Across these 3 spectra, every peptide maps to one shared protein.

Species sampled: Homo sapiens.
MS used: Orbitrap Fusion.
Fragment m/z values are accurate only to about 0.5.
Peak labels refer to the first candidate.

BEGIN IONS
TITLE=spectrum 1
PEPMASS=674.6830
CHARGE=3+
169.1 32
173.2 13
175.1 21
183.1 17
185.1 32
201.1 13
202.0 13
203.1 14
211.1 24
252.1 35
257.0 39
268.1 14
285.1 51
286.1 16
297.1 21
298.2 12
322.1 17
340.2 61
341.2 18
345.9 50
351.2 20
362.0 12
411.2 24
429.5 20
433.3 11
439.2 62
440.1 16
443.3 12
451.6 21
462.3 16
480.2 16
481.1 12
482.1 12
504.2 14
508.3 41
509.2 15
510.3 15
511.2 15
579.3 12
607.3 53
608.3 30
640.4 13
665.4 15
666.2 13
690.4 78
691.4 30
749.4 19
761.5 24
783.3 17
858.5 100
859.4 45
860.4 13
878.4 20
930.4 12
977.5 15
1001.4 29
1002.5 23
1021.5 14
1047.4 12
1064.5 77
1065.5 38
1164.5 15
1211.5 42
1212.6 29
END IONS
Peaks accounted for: 252.1 y2 +PK[Label:13C(6)15N(2)], 351.2 y3 +V, 480.2 y4 +E, 690.4 y6 +PL, 345.9 y6^2, 761.5 y7 +A, 858.5 y8 +P, 1021.5 y9 +Y, 362.0 b3 +SNC[Carbamidomethyl], 783.3 b7, 930.4 b8 +F, 1001.4 b9 +A, 1164.5 b10 +Y, 462.3 y4-H2O, 185.1 b2-NH3, 691.4 y6 iso1, 859.4 y8 iso1, 1002.5 b9 iso1
Best candidate: SNC[Carbamidomethyl]K[Label:13C(6)15N(2)]PSTFAYPAPLEVPK[Label:13C(6)15N(2)] (99%)

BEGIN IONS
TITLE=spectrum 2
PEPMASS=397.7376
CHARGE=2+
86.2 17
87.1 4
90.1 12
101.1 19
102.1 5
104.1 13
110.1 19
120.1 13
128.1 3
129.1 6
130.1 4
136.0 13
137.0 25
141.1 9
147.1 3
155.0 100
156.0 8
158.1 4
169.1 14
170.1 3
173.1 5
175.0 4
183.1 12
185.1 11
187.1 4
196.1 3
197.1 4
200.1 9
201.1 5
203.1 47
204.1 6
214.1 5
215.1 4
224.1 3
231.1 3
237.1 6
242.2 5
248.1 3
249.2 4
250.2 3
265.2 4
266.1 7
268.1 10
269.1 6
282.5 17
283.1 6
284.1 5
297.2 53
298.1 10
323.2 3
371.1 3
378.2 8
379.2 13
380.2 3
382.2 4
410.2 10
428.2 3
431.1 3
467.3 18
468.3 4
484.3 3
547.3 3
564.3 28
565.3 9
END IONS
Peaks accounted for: 155.0 y1 +K[Label:13C(6)15N(2)], 268.1 y2 +L, 467.3 y4 +AQ, 564.3 y5 +P, 231.1 b2 +VM, 137.0 y1-H2O, 378.2 y3-H2O, 379.2 y3-NH3, 547.3 y5-NH3, 203.1 a2, 86.2 immonium L/I, 104.1 immonium M, 380.2 y3-NH3 iso1, 468.3 y4 iso1, 565.3 y5 iso1
Best candidate: VMPAQLK[Label:13C(6)15N(2)] (95%)

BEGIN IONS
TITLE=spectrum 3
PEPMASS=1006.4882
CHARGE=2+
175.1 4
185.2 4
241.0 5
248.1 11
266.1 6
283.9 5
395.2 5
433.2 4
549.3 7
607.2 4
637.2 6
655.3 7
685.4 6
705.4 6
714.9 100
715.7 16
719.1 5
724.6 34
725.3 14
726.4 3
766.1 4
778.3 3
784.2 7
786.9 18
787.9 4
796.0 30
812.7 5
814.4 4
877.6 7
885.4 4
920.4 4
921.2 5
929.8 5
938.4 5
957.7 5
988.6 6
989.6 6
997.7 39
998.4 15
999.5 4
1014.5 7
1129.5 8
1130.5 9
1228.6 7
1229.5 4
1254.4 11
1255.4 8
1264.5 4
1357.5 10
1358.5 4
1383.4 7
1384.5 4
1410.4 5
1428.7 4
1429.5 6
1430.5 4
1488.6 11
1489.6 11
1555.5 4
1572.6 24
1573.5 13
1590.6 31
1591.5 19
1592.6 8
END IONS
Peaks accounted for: 549.3 y4, 685.4 y5 +K[Label:13C(6)15N(2)], 814.4 y6 +E, 885.4 y7 +A, 1014.5 y8 +E, 1129.5 y9 +D, 1228.6 y10 +V, 1357.5 y11 +E, 1488.6 y12 +M, 877.6 y14^2 +EK[Label:13C(6)15N(2)], 784.2 b6, 998.4 b8 +VD, 266.1 y2-H2O, 241.0 b2-H2O, 637.2 b5-H2O, 766.1 b6-H2O, 997.7 precursor-H2O^2, 999.5 b8 iso1, 1229.5 y10 iso1, 1358.5 y11 iso1, 1489.6 y12 iso1
Best candidate: EEEK[Label:13C(6)15N(2)]MEVDEAEK[Label:13C(6)15N(2)]K[Label:13C(6)15N(2)]EEK[Label:13C(6)15N(2)] (99%)

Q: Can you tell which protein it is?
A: 26S proteasome non-ATPase regulatory subunit 1 (PSMD1, Q99460).

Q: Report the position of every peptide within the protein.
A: SNCKPSTFAYPAPLEVPK (804-821), EEEKMEVDEAEKKEEK (850-865), VMPAQLK (884-890).

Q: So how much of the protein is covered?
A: Together they cover 41 out of 953 residues (4%).